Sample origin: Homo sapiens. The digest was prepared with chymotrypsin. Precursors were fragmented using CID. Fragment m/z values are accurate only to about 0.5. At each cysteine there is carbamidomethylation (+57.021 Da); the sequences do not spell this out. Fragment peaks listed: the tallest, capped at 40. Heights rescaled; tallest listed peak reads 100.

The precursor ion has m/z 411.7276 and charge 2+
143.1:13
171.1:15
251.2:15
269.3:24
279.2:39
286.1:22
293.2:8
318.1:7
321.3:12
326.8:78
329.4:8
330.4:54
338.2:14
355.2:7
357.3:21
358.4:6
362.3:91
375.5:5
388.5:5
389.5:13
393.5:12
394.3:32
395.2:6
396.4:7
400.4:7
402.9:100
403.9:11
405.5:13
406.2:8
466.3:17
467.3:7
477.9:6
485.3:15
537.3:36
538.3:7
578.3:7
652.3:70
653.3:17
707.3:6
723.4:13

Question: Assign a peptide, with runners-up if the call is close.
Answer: VADAKRY - 0.99

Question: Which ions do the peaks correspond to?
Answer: 338.2: y2+ | 466.3: y3+ | 537.3: y4+ | 269.3: y4++ | 652.3: y5+ | 326.8: y5++ | 723.4: y6+ | 362.3: y6++ | 171.1: b2+ | 286.1: b3+ | 357.3: b4+ | 485.3: b5+ | 321.3: b6++ | 143.1: a2+ | 402.9: p-H2O++ | 358.4: b4+ M+1 | 538.3: y4+ M+1 | 653.3: y5+ M+1

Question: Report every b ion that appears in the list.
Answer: b2, b3, b4, b5 and b6.

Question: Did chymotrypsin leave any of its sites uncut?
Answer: There are none.

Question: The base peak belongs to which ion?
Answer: m/z 402.9: p-H2O++, the whole peptide after loss of water.